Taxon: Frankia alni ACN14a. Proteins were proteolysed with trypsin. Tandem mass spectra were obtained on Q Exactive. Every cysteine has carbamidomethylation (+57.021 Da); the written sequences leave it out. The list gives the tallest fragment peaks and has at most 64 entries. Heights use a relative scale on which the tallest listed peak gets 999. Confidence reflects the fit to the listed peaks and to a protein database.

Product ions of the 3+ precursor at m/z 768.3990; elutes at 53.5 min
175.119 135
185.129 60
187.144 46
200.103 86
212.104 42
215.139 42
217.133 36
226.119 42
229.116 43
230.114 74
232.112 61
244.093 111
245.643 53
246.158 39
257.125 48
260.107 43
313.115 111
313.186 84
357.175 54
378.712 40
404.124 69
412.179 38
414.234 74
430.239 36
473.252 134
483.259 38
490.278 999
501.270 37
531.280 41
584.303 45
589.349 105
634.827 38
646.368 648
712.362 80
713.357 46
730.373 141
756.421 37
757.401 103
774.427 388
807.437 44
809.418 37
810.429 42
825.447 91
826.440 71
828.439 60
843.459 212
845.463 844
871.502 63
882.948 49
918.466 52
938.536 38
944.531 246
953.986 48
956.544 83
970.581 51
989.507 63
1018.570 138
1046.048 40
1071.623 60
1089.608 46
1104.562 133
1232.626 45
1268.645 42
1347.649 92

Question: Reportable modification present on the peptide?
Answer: Negative.

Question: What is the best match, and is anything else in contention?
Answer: LAQTSTQIIDQCVAQGVPFAR (0.99)

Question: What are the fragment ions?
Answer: 175.119 (y(1)), 246.158 (y(2)), 490.278 (y(4)), 245.643 (y(4)++), 589.349 (y(5)), 646.368 (y(6)), 774.427 (y(7)), 845.463 (y(8)), 944.531 (y(9)), 1104.562 (y(10)), 1232.626 (y(11)), 1347.649 (y(12)), 185.129 (b(2)), 313.186 (b(3)), 414.234 (b(4)), 501.270 (b(5)), 730.373 (b(7)), 843.459 (b(8)), 956.544 (b(9)), 473.252 (y(4)-NH3), 757.401 (y(7)-NH3), 828.439 (y(8)-NH3), 483.259 (b(5)-H2O), 584.303 (b(6)-H2O), 712.362 (b(7)-H2O), 825.447 (b(8)-H2O), 938.536 (b(9)-H2O), 200.103 (internal-AQ), 212.104 (internal-QT-H2O), 230.114 (internal-QT), 232.112 (internal-CV-CO), 244.093 (internal-DQ), 257.125 (internal-AQG), 260.107 (internal-CV), 357.175 (internal-IDQ), 404.124 (internal-DQC)

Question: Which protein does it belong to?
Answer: succinate dehydrogenase (sdhA, Q0RE27), residues 124 to 144.

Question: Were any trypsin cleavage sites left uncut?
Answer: No missed cleavages.

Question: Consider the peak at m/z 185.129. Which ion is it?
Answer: Ion: b(2). m/z: 185.129. Corresponds to the first 2 residues (LA), charge 1+.

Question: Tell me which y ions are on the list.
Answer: y1, y2, y4, y5, y6, y7, y8, y9, y10, y11 and y12.